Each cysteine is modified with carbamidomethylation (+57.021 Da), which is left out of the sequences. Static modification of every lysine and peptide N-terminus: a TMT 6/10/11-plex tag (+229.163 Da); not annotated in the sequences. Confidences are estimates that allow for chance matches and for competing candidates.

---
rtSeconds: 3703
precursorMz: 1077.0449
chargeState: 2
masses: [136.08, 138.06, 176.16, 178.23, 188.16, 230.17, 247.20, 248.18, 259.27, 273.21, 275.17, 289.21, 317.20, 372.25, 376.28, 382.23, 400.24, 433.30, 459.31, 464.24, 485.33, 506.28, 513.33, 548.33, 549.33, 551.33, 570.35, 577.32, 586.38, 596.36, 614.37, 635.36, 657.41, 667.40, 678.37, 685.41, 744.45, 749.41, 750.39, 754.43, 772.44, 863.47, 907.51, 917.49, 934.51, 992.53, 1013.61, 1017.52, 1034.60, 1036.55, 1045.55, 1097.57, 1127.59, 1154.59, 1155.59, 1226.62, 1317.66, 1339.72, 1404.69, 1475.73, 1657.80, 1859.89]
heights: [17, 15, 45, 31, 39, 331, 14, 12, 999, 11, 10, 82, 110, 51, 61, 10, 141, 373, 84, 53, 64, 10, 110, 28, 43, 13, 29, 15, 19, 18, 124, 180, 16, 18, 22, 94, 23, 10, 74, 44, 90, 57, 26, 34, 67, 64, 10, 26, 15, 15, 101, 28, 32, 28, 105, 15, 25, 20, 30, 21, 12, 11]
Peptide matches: {"SM(ox)ITASYGYALDSDGK": "99%"}
Molecular formula: C88[13C]8H151N19[15N]2O32S | Calculated mass: 2152.0764 Da | Precursor error: -0.5 ppm | Matched intensity: 57% | Cleavages seen: 15 of 15 | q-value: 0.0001 | From protein: Uncharacterized protein YqjE (yqjE, P54542) | Protein positions: 152-167 | Protein's organism: Bacillus subtilis | Order taken from the database: none
Annotated peaks:
imm. Y 136.08
whole tag 230.17
a1 289.21
b1 317.20
y1 376.28
b2-64 400.24
y2 433.30
b2 464.24
b3-64 513.33
y3 548.33
a3 549.33
b3 577.32
b4-64 614.37
y4 635.36
b4 678.37
b5-64 685.41
b5 749.41
y5 750.39
b6-64 772.44
y6 863.47
y7 934.51
b8-64 992.53
y8 1097.57
y9 1154.59
b9-64 1155.59
b10-64 1226.62
y10 1317.66
b11-64 1339.72
y11 1404.69
y12 1475.73

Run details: The sample material stems from Bacillus subtilis PY79. Conditions of this sample: strain: PY79; material: mature spores; extract: high pH reversed-phase peptide fraction; fraction: 3. enzyme=trypsin. Instrument of acquisition: Orbitrap Fusion.